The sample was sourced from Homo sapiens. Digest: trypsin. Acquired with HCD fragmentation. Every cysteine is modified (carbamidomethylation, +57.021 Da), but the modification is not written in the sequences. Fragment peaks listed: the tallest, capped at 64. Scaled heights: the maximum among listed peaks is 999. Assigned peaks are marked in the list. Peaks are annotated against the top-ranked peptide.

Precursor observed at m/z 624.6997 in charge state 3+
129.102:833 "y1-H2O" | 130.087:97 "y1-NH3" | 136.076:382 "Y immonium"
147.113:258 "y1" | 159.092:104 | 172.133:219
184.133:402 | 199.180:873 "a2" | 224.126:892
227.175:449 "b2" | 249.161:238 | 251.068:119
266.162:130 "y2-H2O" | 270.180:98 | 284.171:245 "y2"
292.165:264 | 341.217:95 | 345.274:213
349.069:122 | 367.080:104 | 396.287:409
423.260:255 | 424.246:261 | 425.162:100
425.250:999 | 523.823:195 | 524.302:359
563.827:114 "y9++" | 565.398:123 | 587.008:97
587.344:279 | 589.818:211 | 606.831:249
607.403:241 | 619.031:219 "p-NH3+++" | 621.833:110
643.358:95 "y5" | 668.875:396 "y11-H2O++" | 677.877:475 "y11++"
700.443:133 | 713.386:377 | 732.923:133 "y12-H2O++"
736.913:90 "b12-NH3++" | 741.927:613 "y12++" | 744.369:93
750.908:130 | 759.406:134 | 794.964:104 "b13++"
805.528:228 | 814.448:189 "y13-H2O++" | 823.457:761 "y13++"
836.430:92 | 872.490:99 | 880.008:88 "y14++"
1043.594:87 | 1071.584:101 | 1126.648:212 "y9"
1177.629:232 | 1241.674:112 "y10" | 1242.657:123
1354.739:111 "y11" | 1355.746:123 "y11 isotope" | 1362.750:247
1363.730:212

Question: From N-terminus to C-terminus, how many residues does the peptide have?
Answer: A total of 15 residues.

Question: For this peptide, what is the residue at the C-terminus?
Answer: The residue is lysine (K).

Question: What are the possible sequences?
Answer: ILYKLDDLVRPYVHK, high

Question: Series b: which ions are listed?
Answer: b2 and b13.